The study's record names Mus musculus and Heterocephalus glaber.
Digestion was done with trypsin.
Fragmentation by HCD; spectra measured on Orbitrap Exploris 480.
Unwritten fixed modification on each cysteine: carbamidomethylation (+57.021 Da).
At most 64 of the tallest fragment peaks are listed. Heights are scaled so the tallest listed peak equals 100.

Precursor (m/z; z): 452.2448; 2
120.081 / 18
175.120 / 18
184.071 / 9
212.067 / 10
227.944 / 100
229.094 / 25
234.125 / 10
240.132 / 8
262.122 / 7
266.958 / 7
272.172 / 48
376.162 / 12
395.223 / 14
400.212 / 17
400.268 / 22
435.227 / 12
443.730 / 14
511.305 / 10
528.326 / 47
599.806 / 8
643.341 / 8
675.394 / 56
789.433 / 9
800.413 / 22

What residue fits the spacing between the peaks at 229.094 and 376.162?
Subtraction gives 147.068, which matches the residue mass of phenylalanine (F) (147.068).

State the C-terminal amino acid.
The residue is arginine (R).

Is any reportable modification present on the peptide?
No, none to report.

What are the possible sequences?
1. NNFQKPR (almost certain)

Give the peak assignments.
175.12 -> y1, 272.17 -> y2, 400.27 -> y3, 528.33 -> y4, 675.39 -> y5, 789.43 -> y6, 395.22 -> y6²⁺, 229.09 -> b2, 376.16 -> b3, 511.31 -> y4-NH3, 212.07 -> b2-NH3, 443.73 -> precursor-NH3²⁺, 120.08 -> Imm-F

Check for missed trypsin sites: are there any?
No, none.

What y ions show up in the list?
y1, y2, y3, y4, y5 and y6.

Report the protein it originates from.
Myosin-6 (Myh6, Q02566, Mus musculus), residues 562 to 568; it is shared, with other genes numbering 2.